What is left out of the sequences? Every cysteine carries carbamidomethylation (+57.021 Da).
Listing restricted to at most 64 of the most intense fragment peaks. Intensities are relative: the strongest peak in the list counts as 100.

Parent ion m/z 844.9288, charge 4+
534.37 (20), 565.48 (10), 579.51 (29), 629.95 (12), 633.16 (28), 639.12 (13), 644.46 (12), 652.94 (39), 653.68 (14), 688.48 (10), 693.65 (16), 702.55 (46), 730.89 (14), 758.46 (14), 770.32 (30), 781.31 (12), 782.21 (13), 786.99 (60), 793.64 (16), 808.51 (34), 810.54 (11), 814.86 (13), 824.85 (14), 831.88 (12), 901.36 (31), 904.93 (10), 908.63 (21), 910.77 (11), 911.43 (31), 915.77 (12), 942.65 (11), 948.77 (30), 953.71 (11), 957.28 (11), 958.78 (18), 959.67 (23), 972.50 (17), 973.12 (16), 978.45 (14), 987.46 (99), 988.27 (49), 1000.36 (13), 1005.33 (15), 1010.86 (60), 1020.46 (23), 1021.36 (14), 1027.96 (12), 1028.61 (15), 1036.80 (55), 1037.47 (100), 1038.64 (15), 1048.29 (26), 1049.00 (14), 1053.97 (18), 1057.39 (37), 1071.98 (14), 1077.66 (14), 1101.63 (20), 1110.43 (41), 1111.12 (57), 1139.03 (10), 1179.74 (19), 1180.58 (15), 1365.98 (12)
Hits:
1. FSINGKPIYHFVGTSTFSEYTVMHVGCVAK [0.99]
Formula: C155H230N38O43S2
Calculated mass: 3375.6420 Da
Precursor error: +13.0 ppm
Explained intensity: 50%
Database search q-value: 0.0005
Neutral mass: 3375.686 Da
Stretches of unproven order: F1-I3, N4-G5, P7-Y9, T16-E19, Y20-T21, H24-V25, G26-K30
Fragment annotation:
1037.47,y19++
987.46,y18++
1010.86,y27+++
702.55,b12++
1110.43,y20++
652.94,b11++
1057.39,b19++
901.36,y8
770.32,y7
948.77,b17++ or b25+++
579.51,b10++
633.16,y6 or b17+++
1020.46,b9
908.63,y16++
1101.63,y10 or y20-H2O++
534.37,y5
958.78,y17++
730.89,b13++
824.85,b15++
1021.36,b9 13C
1000.36,y9
781.31,b14++
1365.98,y24++
953.71,y25+++

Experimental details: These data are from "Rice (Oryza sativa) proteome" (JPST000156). In terms of species, the sample is from Oryza sativa. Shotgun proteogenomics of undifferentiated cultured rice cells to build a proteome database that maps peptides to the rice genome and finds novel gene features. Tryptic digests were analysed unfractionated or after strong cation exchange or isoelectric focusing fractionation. Conditions of this sample: material: undifferentiated cultured cells; extract: tryptic digest; fraction: IEF fraction 5. The proteins had been digested by trypsin. Measurements were performed with LTQ Orbitrap as the instrument. Fragment masses are of low resolution, good to about 0.5 m/z.